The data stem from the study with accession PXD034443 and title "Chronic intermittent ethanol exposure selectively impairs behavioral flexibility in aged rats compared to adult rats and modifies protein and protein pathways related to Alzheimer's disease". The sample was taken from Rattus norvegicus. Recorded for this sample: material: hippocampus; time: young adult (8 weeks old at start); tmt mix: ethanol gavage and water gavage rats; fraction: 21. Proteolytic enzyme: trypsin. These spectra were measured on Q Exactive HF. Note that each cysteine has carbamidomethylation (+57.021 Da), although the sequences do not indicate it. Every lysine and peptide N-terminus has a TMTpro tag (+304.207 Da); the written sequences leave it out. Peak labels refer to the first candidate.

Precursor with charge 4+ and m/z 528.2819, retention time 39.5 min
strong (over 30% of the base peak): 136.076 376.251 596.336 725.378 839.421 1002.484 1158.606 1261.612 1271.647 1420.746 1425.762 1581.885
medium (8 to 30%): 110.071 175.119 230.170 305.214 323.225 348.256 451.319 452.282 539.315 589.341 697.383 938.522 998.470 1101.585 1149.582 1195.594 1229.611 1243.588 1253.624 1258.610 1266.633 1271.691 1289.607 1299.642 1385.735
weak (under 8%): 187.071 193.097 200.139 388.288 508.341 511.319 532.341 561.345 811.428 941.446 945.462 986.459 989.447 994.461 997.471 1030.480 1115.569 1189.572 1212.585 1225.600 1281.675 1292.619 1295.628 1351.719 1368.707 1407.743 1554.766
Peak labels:
* 175.119 = y1 +R
* 938.522 = y5
* 1101.585 = y6 +Y
* 1158.606 = y7 +G
* 1271.691 = y8 +I
* 1385.735 = y9 +N
* 376.251 = b1 +A
* 539.315 = b2 +Y
* 596.336 = b3 +G
* 725.378 = b4 +E
* 839.421 = b5 +N
* 1368.707 = y9-NH3
* 1554.766 = y11-NH3
* 348.256 = a1
* 511.319 = a2
* 697.383 = a4
* 811.428 = a5
* 136.076 = immonium Y
* 305.214 = intact tag
Match: AYGENIGYSEKDR
Probability: 0.99
Elemental formula: C80[13C]14H146N20[15N]4O30; Calculated monoisotopic mass: 2109.0988 Da; Precursor mass error: -0.1 ppm; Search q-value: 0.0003; Order taken from the database: S9-D12